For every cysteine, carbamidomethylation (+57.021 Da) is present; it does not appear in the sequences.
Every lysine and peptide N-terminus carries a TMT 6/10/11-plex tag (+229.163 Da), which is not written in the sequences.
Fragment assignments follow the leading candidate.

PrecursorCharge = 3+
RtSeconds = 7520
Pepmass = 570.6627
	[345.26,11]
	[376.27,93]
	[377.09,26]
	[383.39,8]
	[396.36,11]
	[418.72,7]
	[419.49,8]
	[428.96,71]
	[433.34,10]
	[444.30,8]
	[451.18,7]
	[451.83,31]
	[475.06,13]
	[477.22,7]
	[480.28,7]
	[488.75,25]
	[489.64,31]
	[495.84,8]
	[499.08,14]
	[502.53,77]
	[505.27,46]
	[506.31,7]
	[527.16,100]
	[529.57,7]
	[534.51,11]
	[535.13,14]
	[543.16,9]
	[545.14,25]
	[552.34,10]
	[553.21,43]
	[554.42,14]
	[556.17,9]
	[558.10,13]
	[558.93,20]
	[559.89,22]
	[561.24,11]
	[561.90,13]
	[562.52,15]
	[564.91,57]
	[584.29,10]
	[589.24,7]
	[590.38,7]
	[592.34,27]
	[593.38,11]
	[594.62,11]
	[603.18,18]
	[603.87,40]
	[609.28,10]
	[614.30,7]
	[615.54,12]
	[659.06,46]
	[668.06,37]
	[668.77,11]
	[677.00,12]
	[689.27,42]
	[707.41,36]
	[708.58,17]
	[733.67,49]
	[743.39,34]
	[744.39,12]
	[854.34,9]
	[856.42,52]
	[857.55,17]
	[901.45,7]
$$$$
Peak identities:
376.27  y1 +K
505.27  y2 +E
592.34  y3 +S
707.41  y4 +D
854.34  y5 +F
444.30  b2 +TL
614.30  b4 +AV
743.39  b5 +E
856.42  b6 +L
428.96  b6^2
502.53  b7^2 +F
559.89  b8^2 +D
668.06  b10^2 +SE
418.72  y5-18^2
589.24  y8-18^2
659.06  b10-18^2
564.91  p-18^3
377.09  y1 iso1
506.31  y2 iso1
593.38  y3 iso1
708.58  y4 iso1
744.39  b5 iso1
857.55  b6 iso1
Potential peptides:
  TLAVELFDSEK [99%]
Mods: only the fixed ones
Molecular formula: C72[13C]8H130N14[15N]2O24
Intensity explained: 50%
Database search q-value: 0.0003
From protein: Chaperone protein ClpB1 (PAPYR_1790, A0ABQ8URC0)
Protein's organism: Paratrimastix pyriformis
Order not shown by the fragments: T1-L2, A3-V4

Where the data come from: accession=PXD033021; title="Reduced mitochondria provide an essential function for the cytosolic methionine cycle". Sample source (organism): Paratrimastix pyriformis. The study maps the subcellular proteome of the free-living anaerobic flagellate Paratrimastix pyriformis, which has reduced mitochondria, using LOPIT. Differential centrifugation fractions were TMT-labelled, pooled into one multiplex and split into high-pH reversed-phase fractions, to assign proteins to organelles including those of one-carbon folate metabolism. Sample conditions: material: cells; tmt channels: differential centrifugation subcellular fractions (LOPIT). The proteins underwent trypsin digestion. Which instrument and fragmentation? Orbitrap Fusion and CID. Fragments were measured at unit resolution, so match them within 0.5 m/z.